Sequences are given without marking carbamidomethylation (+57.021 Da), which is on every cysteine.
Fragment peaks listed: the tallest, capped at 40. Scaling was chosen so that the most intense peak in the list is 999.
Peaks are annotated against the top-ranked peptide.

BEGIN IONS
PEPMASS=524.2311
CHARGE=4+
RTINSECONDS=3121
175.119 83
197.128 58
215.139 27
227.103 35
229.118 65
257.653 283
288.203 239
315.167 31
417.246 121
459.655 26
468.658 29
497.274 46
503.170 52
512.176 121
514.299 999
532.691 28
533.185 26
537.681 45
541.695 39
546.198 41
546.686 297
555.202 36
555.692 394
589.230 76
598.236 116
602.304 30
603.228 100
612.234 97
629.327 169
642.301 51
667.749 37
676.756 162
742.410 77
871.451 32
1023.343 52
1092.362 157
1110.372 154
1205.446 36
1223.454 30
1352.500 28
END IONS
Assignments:
175.119	y1 +R
288.203	y2 +L
417.246	y3 +E
514.299	y4 +P
257.653	y4 2+
629.327	y5 +D
315.167	y5 2+
742.410	y6 +I
871.451	y7 +E
1023.343	b9
512.176	b9 2+
1110.372	b10 +S
555.692	b10 2+
1223.454	b11 +I
612.234	b11 2+
1352.500	b12 +E
676.756	b12 2+
497.274	y4-NH3
503.170	b9-H2O 2+
1092.362	b10-H2O
546.686	b10-H2O 2+
1205.446	b11-H2O
603.228	b11-H2O 2+
667.749	b12-H2O 2+
227.103	internal PE
229.118	internal ID
Sequence: SSNHN(+0.98)HDDDSIEIDPELR
Certainty: weak
Next best: SSN(+0.98)HNHDDDSIEIDPELR (weak)
Too few site-determining ions to place the modification firmly.

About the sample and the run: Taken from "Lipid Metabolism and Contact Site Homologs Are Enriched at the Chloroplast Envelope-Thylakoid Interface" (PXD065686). Organism: Lathyrus oleraceus. Conditions of this sample: material: chloroplast membrane fraction; extract: sucrose gradient membrane fraction, in-gel tryptic digest. Protease for the digest: trypsin. Instrument of acquisition: Orbitrap Eclipse.